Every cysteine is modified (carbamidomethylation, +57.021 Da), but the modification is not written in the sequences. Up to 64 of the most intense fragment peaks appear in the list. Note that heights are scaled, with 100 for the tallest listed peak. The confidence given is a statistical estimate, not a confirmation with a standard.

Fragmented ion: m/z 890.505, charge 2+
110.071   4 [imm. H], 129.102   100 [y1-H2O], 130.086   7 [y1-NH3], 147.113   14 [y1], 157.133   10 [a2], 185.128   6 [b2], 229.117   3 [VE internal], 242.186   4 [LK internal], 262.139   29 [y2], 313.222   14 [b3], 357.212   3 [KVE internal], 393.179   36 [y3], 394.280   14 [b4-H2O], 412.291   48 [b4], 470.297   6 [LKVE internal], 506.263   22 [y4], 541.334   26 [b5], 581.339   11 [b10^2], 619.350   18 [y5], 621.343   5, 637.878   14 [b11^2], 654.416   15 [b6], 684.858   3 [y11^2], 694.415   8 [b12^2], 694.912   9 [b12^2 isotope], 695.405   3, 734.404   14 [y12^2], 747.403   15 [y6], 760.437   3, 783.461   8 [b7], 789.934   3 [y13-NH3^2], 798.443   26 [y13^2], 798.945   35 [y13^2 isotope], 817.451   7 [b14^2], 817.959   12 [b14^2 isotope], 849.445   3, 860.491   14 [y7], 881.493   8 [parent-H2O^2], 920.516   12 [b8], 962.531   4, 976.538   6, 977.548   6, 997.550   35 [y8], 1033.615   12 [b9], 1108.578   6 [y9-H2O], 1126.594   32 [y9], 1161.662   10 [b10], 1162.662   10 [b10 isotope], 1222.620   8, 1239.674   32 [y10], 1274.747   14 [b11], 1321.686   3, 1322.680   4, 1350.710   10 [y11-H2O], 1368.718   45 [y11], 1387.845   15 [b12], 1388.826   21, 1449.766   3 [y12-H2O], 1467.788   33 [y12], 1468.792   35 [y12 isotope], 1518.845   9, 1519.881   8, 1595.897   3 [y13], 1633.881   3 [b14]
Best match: ALKVEIEHLQLLMDK
Certainty: high
Modifications: none | Chemical formula: C80H138N20O23S | Calculated monoisotopic mass: 1778.9964 Da | Share of listed intensity explained: 91% | Bond coverage: 13 of 14 | Protein match: Kinesin-like protein KIF6 (KIF6, Q6ZMV9) | Location: 659-673 | Stretches of unproven order: A1-L2

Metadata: Sample from Homo sapiens. Proteins were subjected to digestion with trypsin. Ions fragmented via HCD.